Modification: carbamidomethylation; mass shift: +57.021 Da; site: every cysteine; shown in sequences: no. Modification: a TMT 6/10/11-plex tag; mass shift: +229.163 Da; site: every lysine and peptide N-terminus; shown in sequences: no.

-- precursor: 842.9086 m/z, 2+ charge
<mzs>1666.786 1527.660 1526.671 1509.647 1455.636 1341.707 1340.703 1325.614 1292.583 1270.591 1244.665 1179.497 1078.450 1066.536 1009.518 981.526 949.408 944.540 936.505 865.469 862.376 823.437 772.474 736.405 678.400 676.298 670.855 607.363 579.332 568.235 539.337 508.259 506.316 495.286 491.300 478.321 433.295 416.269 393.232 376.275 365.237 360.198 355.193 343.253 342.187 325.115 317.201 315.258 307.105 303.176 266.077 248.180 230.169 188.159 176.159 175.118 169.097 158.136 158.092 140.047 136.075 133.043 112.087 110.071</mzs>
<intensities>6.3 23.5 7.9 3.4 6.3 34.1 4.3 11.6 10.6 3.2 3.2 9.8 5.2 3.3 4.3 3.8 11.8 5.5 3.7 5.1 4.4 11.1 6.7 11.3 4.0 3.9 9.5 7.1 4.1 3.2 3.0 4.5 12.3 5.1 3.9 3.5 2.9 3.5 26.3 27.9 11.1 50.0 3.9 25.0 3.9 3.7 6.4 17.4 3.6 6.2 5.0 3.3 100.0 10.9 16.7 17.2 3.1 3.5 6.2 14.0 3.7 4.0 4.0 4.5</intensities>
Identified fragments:
| m/z | ion |
|---|---|
| 175.118 | y1 +R |
| 360.198 | y3 +QG |
| 676.298 | y7 |
| 862.376 | y8 +W |
| 949.408 | y9 +S |
| 1078.450 | y10 +E |
| 1179.497 | y11 +T |
| 1292.583 | y12 +L |
| 393.232 | b1 +Y |
| 506.316 | b2 +L |
| 607.363 | b3 +T |
| 736.405 | b4 +E |
| 823.437 | b5 +S |
| 1009.518 | b6 +W |
| 1066.536 | b7 +G |
| 1325.614 | b10 +SGD |
| 158.092 | y1-NH3 |
| 342.187 | y3-H2O |
| 365.237 | a1 |
| 478.321 | a2 |
| 981.526 | a6 |
| 112.087 | immonium R-NH3 |
| 136.075 | immonium Y |
| 230.169 | cleaved tag |
Rank 1: YLTESWGSGDQGR (prob. 98%)
PTMs: only the fixed ones
Elemental formula: C70[13C]4H110N19[15N]O25
Calculated mass: 1683.8056 Da

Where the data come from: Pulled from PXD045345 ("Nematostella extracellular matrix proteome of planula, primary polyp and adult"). The sample material stems from Nematostella vectensis. Experimental condition: material: decellularized mesoglea (extracellular matrix). Protein digestion was performed with trypsin. Run on Q Exactive.